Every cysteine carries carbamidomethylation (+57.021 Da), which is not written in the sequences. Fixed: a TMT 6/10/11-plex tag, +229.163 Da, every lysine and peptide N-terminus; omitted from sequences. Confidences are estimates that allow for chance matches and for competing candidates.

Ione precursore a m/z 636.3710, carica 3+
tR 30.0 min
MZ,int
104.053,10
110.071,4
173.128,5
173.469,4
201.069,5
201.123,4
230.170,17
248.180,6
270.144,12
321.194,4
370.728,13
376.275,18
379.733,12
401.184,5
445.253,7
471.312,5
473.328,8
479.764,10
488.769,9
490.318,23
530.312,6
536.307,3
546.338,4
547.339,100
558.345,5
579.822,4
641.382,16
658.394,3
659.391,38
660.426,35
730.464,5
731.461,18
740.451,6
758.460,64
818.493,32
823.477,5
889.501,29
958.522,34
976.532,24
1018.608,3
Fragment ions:
- 376.275: y1 +K
- 490.318: y2 +N
- 547.339: y3 +G
- 660.426: y4 +L
- 731.461: y5 +A
- 818.493: y6 +S
- 1018.608: y8 +SI
- 536.307: y14^3
- 471.312: b3 +AGL
- 558.345: b4 +S
- 659.391: b5 +T
- 758.460: b6 +V
- 889.501: b7 +M
- 976.532: b8 +S
- 530.312: y3-17
- 641.382: b5-18
- 740.451: b6-18
- 958.522: b8-18
- 730.464: a6
- 173.128: internal-LS-28
- 201.123: internal-LS
- 104.053: Imm-M
- 230.170: intact tag
Candidate sequences: {"AGLSTVMSISALGNK": "99%"}
Mods: only the fixed ones
Elemental formula: C77[13C]8H149N19[15N]2O25S
Error: -2.7 ppm
Share of listed intensity explained: 81%
Bonds covered: 13 of 14
Taxon: Chaetomium thermophilum
Observed mass: 1906.091 Da
Stretches of unproven order: G2-L3

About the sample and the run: Biological source: Thermochaetoides thermophila. Recorded for this sample: strain: CGMCC 3.17990; material: mycelium; medium: CCM medium; time: 3 days growth; temperature: 30, 50 and 55 °C mixed in one TMT set; fraction: 16. The digesting enzyme was trypsin. The instrument was Q Exactive Plus, and the fragmentation method was HCD.